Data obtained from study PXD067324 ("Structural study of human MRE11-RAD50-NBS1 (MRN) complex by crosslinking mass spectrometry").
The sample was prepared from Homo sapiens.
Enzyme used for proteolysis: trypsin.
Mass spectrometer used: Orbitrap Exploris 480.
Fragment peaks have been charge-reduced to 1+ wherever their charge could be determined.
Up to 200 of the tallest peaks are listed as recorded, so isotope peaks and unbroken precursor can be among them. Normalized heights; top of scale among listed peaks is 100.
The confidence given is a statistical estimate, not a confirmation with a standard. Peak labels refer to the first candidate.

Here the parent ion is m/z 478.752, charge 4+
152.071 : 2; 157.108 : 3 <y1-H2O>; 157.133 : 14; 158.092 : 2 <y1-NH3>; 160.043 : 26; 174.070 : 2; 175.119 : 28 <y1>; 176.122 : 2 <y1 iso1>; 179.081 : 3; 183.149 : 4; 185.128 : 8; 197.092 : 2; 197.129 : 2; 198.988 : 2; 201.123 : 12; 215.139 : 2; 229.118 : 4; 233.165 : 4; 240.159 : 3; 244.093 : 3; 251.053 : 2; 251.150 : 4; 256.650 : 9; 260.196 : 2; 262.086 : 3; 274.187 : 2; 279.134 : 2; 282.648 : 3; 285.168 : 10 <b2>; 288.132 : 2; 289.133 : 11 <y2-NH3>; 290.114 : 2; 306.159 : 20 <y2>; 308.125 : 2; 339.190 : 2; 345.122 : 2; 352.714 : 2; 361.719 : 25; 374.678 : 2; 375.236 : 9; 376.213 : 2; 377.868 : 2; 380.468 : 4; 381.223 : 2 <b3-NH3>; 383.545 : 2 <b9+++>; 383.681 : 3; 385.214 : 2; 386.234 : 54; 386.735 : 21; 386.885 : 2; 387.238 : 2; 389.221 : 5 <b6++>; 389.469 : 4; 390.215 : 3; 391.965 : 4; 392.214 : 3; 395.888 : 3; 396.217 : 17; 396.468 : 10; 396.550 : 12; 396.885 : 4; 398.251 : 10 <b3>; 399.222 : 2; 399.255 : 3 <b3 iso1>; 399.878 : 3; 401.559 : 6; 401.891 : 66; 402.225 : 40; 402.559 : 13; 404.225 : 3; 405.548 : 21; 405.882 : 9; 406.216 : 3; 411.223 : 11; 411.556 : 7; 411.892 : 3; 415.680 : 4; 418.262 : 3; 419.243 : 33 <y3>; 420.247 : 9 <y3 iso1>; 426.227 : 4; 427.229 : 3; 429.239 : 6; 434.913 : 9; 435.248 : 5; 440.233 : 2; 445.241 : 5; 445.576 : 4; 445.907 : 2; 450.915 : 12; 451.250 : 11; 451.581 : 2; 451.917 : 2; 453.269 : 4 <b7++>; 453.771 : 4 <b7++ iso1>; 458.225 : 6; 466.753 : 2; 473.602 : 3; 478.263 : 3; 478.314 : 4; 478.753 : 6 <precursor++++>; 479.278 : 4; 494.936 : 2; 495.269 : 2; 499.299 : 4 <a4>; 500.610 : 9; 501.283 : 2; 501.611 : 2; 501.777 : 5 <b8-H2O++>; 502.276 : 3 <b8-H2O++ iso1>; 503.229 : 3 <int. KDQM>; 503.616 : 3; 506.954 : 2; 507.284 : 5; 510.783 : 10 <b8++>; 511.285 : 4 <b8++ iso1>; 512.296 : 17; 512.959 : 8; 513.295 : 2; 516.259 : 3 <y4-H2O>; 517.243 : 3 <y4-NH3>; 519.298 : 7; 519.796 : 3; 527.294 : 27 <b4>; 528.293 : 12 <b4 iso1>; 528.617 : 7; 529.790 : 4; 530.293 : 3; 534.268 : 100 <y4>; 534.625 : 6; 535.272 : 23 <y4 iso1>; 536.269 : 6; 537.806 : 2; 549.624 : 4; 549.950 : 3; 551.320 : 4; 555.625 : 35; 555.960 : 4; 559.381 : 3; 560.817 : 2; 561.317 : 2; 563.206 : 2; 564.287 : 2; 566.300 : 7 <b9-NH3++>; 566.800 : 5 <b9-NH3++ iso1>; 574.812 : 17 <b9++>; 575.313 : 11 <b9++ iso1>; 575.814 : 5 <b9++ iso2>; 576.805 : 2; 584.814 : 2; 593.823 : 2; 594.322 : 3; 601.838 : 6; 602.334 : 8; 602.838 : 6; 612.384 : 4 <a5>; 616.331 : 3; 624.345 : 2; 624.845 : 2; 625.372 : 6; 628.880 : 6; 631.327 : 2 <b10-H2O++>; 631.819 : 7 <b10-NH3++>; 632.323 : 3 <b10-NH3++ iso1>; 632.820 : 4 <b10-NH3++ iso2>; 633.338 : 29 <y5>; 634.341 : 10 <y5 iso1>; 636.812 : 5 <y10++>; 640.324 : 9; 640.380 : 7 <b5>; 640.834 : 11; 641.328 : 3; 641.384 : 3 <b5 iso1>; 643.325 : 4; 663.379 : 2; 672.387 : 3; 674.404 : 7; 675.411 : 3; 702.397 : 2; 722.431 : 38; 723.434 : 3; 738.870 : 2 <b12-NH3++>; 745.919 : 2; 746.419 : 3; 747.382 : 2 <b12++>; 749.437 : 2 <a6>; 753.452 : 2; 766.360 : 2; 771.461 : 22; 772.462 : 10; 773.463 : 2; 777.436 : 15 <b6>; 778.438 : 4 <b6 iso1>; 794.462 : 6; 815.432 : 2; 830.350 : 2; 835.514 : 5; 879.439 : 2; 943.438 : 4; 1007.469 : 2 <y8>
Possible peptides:
* RQLELHKDQMVDIMR [99%]
Chemical formula: C80H138N26O24S2
Theoretical neutral mass: 1910.9819 Da
Explained intensity: 34%
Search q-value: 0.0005
Observed mass: 1910.979 Da
Residues the ladder does not order: R1-Q2